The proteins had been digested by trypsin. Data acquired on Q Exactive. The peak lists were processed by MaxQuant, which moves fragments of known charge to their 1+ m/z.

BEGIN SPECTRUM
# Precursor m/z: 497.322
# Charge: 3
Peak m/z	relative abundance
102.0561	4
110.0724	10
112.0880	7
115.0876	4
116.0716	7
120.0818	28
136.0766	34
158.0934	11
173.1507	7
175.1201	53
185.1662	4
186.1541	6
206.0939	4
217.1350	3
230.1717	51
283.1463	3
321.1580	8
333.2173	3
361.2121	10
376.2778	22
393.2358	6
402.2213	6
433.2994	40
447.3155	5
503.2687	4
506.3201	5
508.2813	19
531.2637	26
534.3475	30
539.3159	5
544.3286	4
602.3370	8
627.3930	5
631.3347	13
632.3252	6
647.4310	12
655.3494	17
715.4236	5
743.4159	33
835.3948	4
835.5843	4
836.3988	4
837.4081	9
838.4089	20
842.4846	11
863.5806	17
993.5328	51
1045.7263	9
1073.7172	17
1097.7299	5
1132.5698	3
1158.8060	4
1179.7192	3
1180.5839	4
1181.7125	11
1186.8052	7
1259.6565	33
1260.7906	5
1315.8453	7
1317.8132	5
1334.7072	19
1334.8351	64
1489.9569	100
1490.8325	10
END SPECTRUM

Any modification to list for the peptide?
Yes, it carries a TMT 6/10/11-plex tag on the N-terminus and a TMT 6/10/11-plex tag on K3.

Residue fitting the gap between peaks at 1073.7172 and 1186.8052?
The two peaks differ by 113.0880; this matches leucine or isoleucine (L/I), residue mass 113.0841.

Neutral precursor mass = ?
The expression (m/z − 1.00728) × 3 evaluates to 1488.944 Da.

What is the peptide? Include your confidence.
[TMT6plex]-YLK[TMT6plex]PLLER (confidence 99%)

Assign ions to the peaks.
102.06 E immonium, 112.09 R-17 immonium, 136.08 Y immonium, 158.09 y1-17, 175.12 y1, 230.17 intact tag, 393.24 b1, 506.32 b2, 835.58 a3, 863.58 b3, 1045.73 a5, 1073.72 b5, 1097.73 y7, 1158.81 a6, 1186.81 b6, 1315.85 b7, 1489.96 precursor

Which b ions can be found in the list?
b1, b2, b3, b5, b6 and b7.

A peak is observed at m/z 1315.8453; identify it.
The annotation at m/z 1315.8453 is b7, which stands for the first 7 residues (YLKPLLE), charge 1+.

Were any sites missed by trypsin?
Zero missed sites.

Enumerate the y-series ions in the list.
y1 and y7.